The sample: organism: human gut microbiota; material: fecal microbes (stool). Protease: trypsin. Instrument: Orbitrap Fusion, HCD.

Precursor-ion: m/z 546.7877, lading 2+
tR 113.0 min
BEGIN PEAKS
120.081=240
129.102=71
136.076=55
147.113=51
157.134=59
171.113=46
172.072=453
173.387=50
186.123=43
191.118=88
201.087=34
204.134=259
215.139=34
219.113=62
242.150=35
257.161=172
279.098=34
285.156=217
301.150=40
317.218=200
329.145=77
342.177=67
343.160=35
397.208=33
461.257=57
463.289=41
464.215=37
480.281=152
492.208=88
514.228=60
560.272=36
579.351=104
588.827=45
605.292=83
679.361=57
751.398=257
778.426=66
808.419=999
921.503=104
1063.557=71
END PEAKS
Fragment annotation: y(1) +K (147.113); y(2) +G (204.134); y(3) +L (317.218); y(4) +Y (480.281); y(5) +V (579.351); y(7) +GD (751.398); y(8) +G (808.419); y(9) +L (921.503); y(9)++ (461.257); b(2) +(carb)-GA (172.072); b(3) +L (285.156); b(4) +G (342.177); b(6) +GD (514.228); y(1)-H2O (129.102); y(2)-H2O (186.123); a(3) (257.161); internal LG (171.113); internal ALG (242.150); internal GGDV (329.145); internal LGGD (343.160); imm. Y (136.076)
Interpretation: (carb)-GALGGDVYLGK, probability 90%
Elemental formula: C48H77N13O16
Explained intensity: 75%
Measured neutral mass: 1091.561 Da
Stretches of unproven order: G1-A2, G5-D6